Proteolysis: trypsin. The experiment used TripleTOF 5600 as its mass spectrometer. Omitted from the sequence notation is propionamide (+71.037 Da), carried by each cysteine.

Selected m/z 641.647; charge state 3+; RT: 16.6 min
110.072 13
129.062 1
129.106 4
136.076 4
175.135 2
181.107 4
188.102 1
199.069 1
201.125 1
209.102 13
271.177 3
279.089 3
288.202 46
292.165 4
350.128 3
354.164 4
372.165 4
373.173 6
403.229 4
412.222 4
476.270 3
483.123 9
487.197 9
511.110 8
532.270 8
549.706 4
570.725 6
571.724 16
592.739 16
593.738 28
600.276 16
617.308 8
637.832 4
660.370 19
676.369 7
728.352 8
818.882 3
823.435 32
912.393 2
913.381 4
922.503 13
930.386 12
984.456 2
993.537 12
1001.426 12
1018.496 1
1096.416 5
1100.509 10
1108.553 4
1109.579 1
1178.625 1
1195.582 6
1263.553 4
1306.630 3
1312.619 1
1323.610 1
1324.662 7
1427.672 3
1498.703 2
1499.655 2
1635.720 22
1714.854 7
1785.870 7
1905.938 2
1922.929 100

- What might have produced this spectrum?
  HAYDLQSDAVYKEDLR (0.99)

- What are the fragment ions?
  1922.93 -> parent, 288.20 -> y2, 823.44 -> y6, 1635.72 -> b14, 660.37 -> y5, 600.28 -> b5, 110.07 -> imm H, 922.50 -> y7, 209.10 -> b2, 930.39 -> b8, 993.54 -> y8, 1001.43 -> b9, 1100.51 -> b10, 487.20 -> b4, 532.27 -> y4, 1714.85 -> y14, 1785.87 -> y15, 1195.58 -> y10, 373.17 -> internal-KED, 136.08 -> imm Y, 181.11 -> a2, 412.22 -> y6 2+, 292.17 -> internal-YK, 403.23 -> y3, 1108.55 -> y9, 913.38 -> b8-NH3, 1263.55 -> b11, 372.17 -> b3, 271.18 -> y2-NH3, 1306.63 -> y11-NH3, 912.39 -> b8-H2O

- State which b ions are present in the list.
  b2, b3, b4, b5, b8, b9, b10, b11 and b14.

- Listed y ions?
  y2, y3, y4, y5, y6, y7, y8, y9, y10, y14 and y15.

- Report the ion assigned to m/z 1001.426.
  m/z 1001.426 = b9; the first 9 residues (HAYDLQSDA), charge 1+.

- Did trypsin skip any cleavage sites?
  1, after K12.